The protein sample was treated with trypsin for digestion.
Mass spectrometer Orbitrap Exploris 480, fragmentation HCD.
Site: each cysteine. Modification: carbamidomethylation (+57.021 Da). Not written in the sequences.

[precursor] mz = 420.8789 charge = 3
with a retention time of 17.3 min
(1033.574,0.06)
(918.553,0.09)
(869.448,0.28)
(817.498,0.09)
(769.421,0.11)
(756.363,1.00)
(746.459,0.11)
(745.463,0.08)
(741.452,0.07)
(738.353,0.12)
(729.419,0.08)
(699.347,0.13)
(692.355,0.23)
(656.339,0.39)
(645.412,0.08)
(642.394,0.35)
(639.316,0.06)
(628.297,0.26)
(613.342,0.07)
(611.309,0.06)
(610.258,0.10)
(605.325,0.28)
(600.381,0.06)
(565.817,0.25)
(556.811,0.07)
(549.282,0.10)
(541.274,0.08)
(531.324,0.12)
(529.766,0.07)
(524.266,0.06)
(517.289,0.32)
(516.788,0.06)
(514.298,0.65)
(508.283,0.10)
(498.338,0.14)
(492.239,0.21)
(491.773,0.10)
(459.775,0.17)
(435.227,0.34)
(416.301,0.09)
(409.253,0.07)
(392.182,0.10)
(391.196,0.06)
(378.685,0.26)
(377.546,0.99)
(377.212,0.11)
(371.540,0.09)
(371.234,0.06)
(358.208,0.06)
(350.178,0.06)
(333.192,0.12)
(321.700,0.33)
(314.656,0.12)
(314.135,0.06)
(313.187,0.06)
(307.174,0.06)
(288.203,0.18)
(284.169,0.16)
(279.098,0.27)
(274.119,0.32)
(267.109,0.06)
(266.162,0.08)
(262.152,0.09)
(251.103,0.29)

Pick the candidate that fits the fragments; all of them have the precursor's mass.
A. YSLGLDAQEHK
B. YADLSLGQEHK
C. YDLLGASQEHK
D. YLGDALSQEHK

It's C: YDLLGASQEHK.

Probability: 0.99
Matched peaks:
mz,ion
284.169,y2 +HK
541.274,y4 +QE
628.297,y5 +S
314.656,y5++
699.347,y6 +A
350.178,y6++
756.363,y7 +G
378.685,y7++
869.448,y8 +L
435.227,y8++
491.773,y9++ +L
549.282,y10++ +D
279.098,b2 +YD
392.182,b3 +L
266.162,y2-H2O
738.353,y7-H2O
251.103,a2